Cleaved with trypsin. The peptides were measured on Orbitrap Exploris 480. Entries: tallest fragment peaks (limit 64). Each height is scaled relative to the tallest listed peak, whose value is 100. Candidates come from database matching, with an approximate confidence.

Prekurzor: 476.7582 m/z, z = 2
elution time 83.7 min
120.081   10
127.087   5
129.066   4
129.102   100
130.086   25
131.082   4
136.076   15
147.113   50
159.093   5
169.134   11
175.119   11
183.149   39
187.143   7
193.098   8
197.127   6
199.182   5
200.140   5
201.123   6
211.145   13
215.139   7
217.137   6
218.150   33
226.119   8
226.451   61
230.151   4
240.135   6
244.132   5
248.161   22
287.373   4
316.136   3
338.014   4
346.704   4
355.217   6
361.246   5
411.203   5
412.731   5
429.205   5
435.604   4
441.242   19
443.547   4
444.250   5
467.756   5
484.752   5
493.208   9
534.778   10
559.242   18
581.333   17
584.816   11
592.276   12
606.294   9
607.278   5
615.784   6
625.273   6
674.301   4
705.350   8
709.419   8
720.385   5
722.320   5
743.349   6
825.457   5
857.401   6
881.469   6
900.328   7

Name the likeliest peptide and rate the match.
AGDKGYLTK (high, 99%)

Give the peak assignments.
129.07 b2 | 129.10 y1-H2O | 130.09 y1-NH3 | 136.08 imm Y | 147.11 y1 | 230.15 y2-H2O | 248.16 y2 | 346.70 y6-NH3(2+) | 355.22 y6(2+) | 361.25 y3 | 411.20 b5-H2O | 412.73 y7(2+) | 429.21 b5 | 441.24 y8(2+) | 467.76 prec-H2O(2+) | 581.33 y5 | 592.28 b6 | 705.35 b7 | 709.42 y6 | 881.47 y8

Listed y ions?
y1, y2, y3, y5, y6, y7 and y8.

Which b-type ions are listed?
b2, b5, b6 and b7.

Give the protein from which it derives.
Protein S100-A10 (S100A10, P60903), residues 20 to 28.